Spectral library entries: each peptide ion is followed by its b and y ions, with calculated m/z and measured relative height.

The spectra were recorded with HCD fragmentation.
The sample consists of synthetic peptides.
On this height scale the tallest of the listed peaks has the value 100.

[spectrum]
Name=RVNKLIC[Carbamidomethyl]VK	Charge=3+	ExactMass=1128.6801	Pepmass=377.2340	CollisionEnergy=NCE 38
(147.1128 85.0)[y1] (246.1812 52.0)[y2] (256.1768 41.0)[b2] (306.2030 21.0)[b5++] (362.7451 5.0)[b6++]
(370.2197 60.0)[b3] (406.2119 74.0)[y3] (498.3147 100.0)[b4] (519.2960 52.0)[y4] (611.3987 12.0)[b5]
(632.3800 7.0)[y5]

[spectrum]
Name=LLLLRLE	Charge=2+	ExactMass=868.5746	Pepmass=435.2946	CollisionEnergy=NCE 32
(227.1754 17.0)[b2] (261.1445 2.0)[y2] (340.2595 1.0)[b3] (417.2456 5.0)[y3] (530.3297 29.0)[y4]
(609.4446 2.0)[b5] (643.4138 100.0)[y5] (756.4978 26.0)[y6]

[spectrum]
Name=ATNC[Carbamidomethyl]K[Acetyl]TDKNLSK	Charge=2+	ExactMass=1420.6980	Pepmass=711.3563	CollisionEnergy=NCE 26
(147.1128 34.0)[y1] (173.0921 8.0)[b2] (234.1448 70.0)[y2] (347.2289 16.0)[y3] (447.1656 4.0)[b4]
(461.2718 22.0)[y4] (538.2455 14.0)[b9++] (568.2924 34.0)[y9++] (589.3668 30.0)[y5] (594.7875 13.0)[b10++]
(625.3139 100.0)[y10++] (638.3035 5.0)[b11++] (675.8377 49.0)[y11++] (704.3937 13.0)[y6] (805.4414 37.0)[y7]
(833.3458 17.0)[b7] (961.4407 5.0)[b8] (975.5469 22.0)[y8] (1075.4836 13.0)[b9] (1135.5776 22.0)[y9]
(1188.5677 43.0)[b10] (1249.6205 8.0)[y10] (1275.5997 27.0)[b11]

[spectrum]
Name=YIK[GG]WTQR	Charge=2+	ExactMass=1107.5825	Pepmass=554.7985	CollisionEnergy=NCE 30
(175.1190 12.0)[y1] (277.1547 13.0)[b2] (303.1775 8.0)[y2] (404.2252 17.0)[y3] (416.7249 32.0)[y5++]
(473.2669 13.0)[y6++] (519.2925 17.0)[b3] (590.3045 68.0)[y4] (705.3719 3.0)[b4] (832.4424 100.0)[y5]
(945.5265 7.0)[y6]

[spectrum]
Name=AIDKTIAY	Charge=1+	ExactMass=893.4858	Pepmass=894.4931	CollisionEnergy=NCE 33
(182.0812 13.0)[y1] (185.1284 22.0)[b2] (253.1183 5.0)[y2] (300.1554 24.0)[b3] (428.2504 48.0)[b4]
(529.2980 100.0)[b5] (595.3450 11.0)[y5] (642.3821 35.0)[b6] (713.4192 26.0)[b7]